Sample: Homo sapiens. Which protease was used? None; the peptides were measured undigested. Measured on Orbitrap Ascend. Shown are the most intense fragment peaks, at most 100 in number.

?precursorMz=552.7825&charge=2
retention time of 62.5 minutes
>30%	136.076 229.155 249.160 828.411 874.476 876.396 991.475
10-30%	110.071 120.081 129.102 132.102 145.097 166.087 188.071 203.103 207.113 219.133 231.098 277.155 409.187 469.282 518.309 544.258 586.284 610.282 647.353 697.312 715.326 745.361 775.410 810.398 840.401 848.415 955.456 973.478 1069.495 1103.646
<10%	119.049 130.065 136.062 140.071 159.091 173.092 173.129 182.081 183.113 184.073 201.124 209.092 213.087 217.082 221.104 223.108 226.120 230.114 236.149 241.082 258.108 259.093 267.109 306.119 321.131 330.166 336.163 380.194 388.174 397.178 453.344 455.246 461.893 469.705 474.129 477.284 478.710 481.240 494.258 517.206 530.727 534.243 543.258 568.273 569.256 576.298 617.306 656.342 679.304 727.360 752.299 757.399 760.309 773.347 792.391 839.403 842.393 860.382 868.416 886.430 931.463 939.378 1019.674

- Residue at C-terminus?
  L/I = leucine or isoleucine.

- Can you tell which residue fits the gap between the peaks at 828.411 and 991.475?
  That is a gap of 163.064, so it matches tyrosine (Y) (residue mass 163.063).

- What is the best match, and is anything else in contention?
  IYLEHTESI - 99%

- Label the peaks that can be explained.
  imm H 110.07, y1 132.10, imm Y 136.08, y2-18 201.12, int(TE-28) 203.10, int(TE-18) 213.09, int(ES) 217.08, y2 219.13, int(TE) 231.10, a2 249.16, int(EH) 267.11, b2 277.16, y3-18 330.17, int(LEH) 380.19, int(LEHT) 481.24, int(YLEH) 543.26, y5-18 568.27, y5 586.28, b5 656.34, y6-18 697.31, y6 715.33, b6 757.40, y7-18 810.40, y7 828.41, b7-18 868.42, b7 886.43, b8-18 955.46, y8 991.48

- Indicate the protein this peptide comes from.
  Fanconi anemia group D2 protein (FANCD2, Q9BXW9), residues 1188 to 1196.

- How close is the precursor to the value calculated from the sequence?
  Against the calculated m/z of 552.7822, the error is +0.5 ppm.

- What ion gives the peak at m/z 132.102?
  That's y1 at m/z 132.102, in other words the last residue (I), charge 1+.